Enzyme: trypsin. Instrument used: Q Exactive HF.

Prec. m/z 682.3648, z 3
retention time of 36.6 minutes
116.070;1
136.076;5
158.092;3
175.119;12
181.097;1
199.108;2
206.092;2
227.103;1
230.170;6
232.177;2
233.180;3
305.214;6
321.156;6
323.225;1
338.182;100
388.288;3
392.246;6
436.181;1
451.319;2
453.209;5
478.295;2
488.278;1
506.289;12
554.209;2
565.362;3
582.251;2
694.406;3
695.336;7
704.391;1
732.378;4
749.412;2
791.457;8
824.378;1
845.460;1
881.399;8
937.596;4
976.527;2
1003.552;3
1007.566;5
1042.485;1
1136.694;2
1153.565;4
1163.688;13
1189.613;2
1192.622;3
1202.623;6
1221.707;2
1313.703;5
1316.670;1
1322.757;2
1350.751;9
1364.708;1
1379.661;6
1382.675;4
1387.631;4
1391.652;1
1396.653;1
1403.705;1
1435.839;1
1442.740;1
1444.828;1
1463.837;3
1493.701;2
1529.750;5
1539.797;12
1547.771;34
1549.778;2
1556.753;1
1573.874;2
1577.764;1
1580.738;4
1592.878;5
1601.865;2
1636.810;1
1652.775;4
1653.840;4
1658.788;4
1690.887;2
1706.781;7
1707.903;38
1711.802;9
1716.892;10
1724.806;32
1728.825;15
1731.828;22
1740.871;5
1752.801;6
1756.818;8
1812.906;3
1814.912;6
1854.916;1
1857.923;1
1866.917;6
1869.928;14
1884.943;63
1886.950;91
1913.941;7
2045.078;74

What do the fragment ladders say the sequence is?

Neutral mass 2044.073 Da (precursor m/z 682.3648, 3+).

The y series goes from the C-terminus, and its starting value is water plus a proton (19.018):
y1 175.119: +156.101 = R
y2 338.182: +163.063 = Y
y3 453.209: +115.027 = D
y4 582.251: +129.042 = E
y5 695.336: +113.085 = L/I
y6 824.378: +129.042 = E
y7 881.399: +57.021 = G
y8 1313.703: +432.304 = K(+304.21)
y9 1442.740: +129.037 = E
y10 1539.797: +97.057 = P
y11 1653.840: +114.043 = N
Remainder from the last y ion to MH+: 391.24 = S with the terminal +304.21

b ladder as read from the N-terminus, with a proton (1.007) as the base:
b1 392.246: +391.239 = S with the terminal +304.21
b2 506.289: +114.043 = N
b4 732.378: +226.089 = perhaps E + P (order unknown)
b6 1221.707: +489.329 = perhaps G + K(+304.21) (order unknown)
b7 1350.751: +129.044 = E
b8 1463.837: +113.086 = L/I
b9 1592.878: +129.041 = E
b10 1707.903: +115.025 = D
Remainder from the last b ion to MH+ minus water: 319.17 = perhaps R + Y (order unknown)

The peptide comes out as [TMTpro]-SNPEK[TMTpro]GEIEDYR, calculated mass 2044.072 Da. The ladders do not distinguish L from I.

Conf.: 0.99
Peak annotations: {"338.182": "y2", "2045.078": "prec", "1707.903": "b10", "1539.797": "y10", "506.289": "b2", "175.119": "y1", "1350.751": "b7", "881.399": "y7", "695.336": "y5", "392.246": "b1", "321.156": "y2-NH3", "305.214": "cleaved tag", "1313.703": "y8", "453.209": "y3", "1592.878": "b9", "136.076": "Imm-Y", "1653.840": "y11", "732.378": "b4", "1463.837": "b8", "158.092": "y1-NH3", "1221.707": "b6", "1322.757": "a7", "478.295": "a2", "582.251": "y4", "1690.887": "b10-NH3", "488.278": "b2-H2O", "824.378": "y6", "1636.810": "y11-NH3", "704.391": "a4", "1435.839": "a8", "1442.740": "y9", "436.181": "y3-NH3"}